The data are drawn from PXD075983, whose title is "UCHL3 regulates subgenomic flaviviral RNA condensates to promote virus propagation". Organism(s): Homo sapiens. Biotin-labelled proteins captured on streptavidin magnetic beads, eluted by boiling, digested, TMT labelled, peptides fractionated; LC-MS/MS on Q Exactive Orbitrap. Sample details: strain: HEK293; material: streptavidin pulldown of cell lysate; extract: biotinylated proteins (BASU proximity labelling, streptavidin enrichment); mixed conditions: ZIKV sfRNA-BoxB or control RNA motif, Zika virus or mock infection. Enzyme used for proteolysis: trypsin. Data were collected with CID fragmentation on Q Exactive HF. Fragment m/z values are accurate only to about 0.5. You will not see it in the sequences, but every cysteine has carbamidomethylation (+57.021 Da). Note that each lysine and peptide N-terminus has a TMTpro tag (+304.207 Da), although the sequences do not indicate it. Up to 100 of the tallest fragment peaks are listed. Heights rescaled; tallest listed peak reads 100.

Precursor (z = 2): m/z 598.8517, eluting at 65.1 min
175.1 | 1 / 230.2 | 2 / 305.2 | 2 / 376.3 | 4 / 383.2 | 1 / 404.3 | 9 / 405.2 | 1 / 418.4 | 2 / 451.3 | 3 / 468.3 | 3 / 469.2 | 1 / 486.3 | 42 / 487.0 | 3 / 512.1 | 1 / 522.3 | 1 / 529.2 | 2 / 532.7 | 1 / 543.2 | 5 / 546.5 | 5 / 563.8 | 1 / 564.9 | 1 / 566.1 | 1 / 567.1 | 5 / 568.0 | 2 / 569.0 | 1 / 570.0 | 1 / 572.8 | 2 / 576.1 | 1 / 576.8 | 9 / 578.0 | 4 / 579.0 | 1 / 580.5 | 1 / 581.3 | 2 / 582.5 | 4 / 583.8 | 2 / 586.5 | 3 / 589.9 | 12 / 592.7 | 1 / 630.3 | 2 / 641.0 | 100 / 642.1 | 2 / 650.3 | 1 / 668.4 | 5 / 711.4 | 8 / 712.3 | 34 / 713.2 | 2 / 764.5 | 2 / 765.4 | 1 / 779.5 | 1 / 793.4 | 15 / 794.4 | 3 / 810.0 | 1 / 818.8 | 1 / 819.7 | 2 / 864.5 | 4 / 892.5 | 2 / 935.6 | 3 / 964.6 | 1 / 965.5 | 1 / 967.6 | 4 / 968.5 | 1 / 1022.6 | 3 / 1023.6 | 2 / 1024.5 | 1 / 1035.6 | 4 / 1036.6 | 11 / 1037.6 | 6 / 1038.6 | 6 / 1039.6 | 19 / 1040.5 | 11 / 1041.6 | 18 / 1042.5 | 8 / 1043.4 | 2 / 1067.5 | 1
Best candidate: VYTPVASR
Probability correct: 0.90
Runners-up: none in contention
Modifications: only the fixed ones; Formula: C48[13C]7H90N12[15N]2O15; Monoisotopic mass: 1195.6886 Da; Precursor error: +0.2 ppm; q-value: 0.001; Protein's organism: Homo sapiens; Observed mass: 1195.689 Da
Fragment ions: 529.2 -> y5 | 630.3 -> y6 | 793.4 -> y7 | 404.3 -> b1 | 668.4 -> b3 | 864.5 -> b5 | 935.6 -> b6 | 1022.6 -> b7 | 376.3 -> a1 | 589.9 -> precursor-H2O 2+ | 405.2 -> b1 isotope | 794.4 -> y7 isotope | 1023.6 -> b7 isotope